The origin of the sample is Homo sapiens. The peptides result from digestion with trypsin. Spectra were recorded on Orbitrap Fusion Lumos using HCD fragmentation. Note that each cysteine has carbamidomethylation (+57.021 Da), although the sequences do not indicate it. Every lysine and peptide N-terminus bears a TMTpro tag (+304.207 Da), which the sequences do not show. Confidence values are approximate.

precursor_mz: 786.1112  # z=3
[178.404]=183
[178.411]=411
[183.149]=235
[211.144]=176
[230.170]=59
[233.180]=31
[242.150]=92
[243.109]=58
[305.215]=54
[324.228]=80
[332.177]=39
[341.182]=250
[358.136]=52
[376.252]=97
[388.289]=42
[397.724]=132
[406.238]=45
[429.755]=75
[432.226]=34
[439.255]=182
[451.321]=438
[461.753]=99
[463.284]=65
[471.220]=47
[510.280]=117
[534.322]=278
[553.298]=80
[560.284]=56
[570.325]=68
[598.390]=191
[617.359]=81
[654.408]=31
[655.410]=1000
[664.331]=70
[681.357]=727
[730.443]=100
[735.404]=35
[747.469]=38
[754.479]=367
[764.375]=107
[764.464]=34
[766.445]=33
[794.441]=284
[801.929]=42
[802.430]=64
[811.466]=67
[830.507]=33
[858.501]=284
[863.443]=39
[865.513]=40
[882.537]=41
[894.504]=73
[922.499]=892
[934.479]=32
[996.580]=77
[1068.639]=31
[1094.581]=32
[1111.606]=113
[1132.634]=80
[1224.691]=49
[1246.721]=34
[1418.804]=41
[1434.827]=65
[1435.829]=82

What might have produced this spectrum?
ASAM[Oxidation]LQPLLDNQVGFK (secure)

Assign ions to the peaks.
y3 at 655.410, b6 at 922.499, b4 at 681.357, y1 at 451.321, y4 at 754.479, b5 at 794.441, b6-CH4SO at 858.501, b3 at 534.322, internal PL-CO at 183.149, y2 at 598.390, internal PLLD at 439.255, internal PL at 211.144, y7 at 1111.606, b5-CH4SO at 730.443, b1 at 376.252, internal LQ at 242.150, y10 M+1 at 1435.829, b4-CH4SO at 617.359, b8 at 1132.634, internal PLL at 324.228, internal PLLDN at 553.298, y6 at 996.580, a6 at 894.504, b2 at 463.284, y10 at 1434.827, internal NQ at 243.109, whole tag at 305.215, internal DNQ at 358.136, y8 at 1224.691, internal LDNQ at 471.220, y5 at 882.537, y5-NH3 at 865.513, internal QVGF at 432.226, a5 at 766.445, y7-NH3 at 1094.581, b8-CH4SO at 1068.639

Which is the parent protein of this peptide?
Proteasome subunit beta type-1 (PSMB1, P20618), residues 169 to 184.